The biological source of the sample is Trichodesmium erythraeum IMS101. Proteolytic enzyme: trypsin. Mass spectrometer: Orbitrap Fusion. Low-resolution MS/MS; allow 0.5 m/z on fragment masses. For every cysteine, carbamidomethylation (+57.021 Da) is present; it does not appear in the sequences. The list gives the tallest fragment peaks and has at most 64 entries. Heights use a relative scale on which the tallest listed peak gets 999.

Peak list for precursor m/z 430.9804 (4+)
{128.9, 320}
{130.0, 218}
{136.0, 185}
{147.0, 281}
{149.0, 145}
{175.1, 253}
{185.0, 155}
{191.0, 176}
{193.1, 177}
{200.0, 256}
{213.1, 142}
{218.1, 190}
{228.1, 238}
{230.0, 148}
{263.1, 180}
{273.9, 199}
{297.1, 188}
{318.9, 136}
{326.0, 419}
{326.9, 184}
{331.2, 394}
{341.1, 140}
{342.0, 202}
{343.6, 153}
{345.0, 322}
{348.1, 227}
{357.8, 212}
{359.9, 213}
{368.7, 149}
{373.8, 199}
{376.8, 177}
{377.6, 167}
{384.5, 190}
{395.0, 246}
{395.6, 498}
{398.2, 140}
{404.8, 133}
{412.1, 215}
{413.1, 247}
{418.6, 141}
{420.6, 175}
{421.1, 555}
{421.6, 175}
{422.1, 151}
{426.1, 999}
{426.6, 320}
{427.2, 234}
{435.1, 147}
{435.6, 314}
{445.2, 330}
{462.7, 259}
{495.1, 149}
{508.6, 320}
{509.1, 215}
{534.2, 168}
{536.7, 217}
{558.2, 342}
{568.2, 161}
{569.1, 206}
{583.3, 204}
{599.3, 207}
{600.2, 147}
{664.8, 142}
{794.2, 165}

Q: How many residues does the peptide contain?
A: The peptide has 15 residues.

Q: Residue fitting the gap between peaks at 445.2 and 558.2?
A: The spacing of 113.0 matches leucine or isoleucine (L/I), whose residue mass is 113.1.

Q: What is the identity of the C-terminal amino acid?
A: The residue is lysine (K).

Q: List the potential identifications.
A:
1. RRPGPSMSM[Oxidation]FLNIAK, probability 0.85
2. RRPGPSM[Oxidation]SMFLNIAK, probability 0.10
These differ only in where the modification sits.

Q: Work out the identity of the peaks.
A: 326.0: b6^2; 331.2: y3; 558.2: y5; 445.2: y4; 508.6: b9^2; 128.9: a1 or y1-H2O; 435.6: b8^2; 147.0: y1; 218.1: y2

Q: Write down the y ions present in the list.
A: y1, y2, y3, y4 and y5.

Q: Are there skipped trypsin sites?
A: 1 skipped, after R1.